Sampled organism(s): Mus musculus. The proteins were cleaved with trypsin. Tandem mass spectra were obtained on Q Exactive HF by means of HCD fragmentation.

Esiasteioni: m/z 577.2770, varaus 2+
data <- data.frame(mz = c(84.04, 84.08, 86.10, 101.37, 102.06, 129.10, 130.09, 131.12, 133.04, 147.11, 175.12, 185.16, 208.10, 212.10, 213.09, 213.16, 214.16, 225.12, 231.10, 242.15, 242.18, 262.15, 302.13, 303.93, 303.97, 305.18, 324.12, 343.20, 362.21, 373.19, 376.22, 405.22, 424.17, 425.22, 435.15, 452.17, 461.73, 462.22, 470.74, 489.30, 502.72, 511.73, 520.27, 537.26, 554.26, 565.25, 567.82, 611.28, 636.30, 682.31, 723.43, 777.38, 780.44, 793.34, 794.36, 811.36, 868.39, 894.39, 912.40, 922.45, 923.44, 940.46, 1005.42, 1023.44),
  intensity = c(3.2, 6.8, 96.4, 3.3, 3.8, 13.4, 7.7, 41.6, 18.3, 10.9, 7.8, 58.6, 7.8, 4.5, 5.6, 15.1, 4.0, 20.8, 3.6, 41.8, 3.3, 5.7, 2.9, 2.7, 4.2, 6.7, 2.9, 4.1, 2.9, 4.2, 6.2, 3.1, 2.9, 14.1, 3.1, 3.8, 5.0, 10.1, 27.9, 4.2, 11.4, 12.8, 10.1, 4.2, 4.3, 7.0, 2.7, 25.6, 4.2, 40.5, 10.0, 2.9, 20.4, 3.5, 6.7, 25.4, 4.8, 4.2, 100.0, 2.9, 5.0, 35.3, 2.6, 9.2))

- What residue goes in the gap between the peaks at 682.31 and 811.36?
  gap=129.05; residue=glutamate (E); residue mass=129.04

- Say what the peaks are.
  {"175.12": "y1 +R", "262.15": "y2 +S", "425.22": "y3 +Y", "554.26": "y4 +E", "611.28": "y5 +G", "682.31": "y6 +A", "811.36": "y7 +E", "912.40": "y8 +T", "242.15": "b2 +LQ", "343.20": "b3 +T", "793.34": "y7-H2O", "894.39": "y8-H2O", "1023.44": "y9-NH3", "511.73": "y9-H2O^2", "225.12": "b2-NH3", "214.16": "a2", "213.09": "int TE-H2O", "231.10": "int TE", "302.13": "int TEA", "84.04": "Imm-E-H2O", "86.10": "Imm-L/I", "102.06": "Imm-E"}

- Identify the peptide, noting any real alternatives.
  - LQTEAGEYSR [very strong]
Likely co-fragmented peptide: LVC[+57.0215]GPHIASAK, 2+, precursor 576.81. Ions: y1 147.11, b2 213.16, y3 305.18, b3 373.19, y4 376.22, y5 489.30, y8 780.44, y9 940.46